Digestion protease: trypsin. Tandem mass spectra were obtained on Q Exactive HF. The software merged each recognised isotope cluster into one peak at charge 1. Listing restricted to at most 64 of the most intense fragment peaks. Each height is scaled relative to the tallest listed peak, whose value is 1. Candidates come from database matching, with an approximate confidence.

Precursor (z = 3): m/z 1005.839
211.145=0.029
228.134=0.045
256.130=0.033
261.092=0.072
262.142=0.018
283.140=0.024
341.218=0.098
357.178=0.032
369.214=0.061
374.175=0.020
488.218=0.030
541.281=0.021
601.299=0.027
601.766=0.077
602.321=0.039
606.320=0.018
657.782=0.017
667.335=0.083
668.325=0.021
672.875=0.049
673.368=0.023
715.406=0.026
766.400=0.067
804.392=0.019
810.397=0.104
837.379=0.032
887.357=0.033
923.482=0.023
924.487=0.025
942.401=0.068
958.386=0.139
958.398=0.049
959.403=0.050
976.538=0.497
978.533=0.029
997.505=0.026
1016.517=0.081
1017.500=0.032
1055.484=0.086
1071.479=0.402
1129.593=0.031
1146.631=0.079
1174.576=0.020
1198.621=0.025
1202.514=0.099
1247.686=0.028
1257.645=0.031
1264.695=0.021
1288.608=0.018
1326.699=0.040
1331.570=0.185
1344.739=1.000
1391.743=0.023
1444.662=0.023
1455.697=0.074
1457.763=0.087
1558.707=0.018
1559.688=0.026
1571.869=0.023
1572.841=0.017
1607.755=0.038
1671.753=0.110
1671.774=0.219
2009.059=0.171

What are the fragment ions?
ion	m/z
int(LP)	211.145
int(LN)	228.134
int(PTG)	256.130
int(ME)	261.092
y2	262.142
int(LNL)	341.218
int(ELN)	357.178
int(LPTG)	369.214
int(IME)	374.175
int(MELN)	488.218
b11++	601.766
int(PIVYE)	602.321
y5	667.335
y12++	672.875
int(PIVYEL)	715.406
y6	766.400
b8	887.357
b9	958.398
b9 isotope	959.403
y8	976.538
b10	1071.479
y10-NH3	1129.593
y10	1146.631
b11	1202.514
y11	1247.686
b12	1331.570
y12	1344.739
b13	1444.662
b14	1558.707
y14	1571.869
b15	1671.774

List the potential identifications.
HLESM[Oxidation]SDAAIMELNLPTGIPIVYELDK (almost certain, 98%)

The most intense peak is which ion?
What appears at m/z 1344.739 is y12, namely the last 12 residues (PTGIPIVYELDK), charge 1+.

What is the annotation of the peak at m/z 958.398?
That peak, m/z 958.398, is b9: the first 9 residues (HLESMSDAA), charge 1+.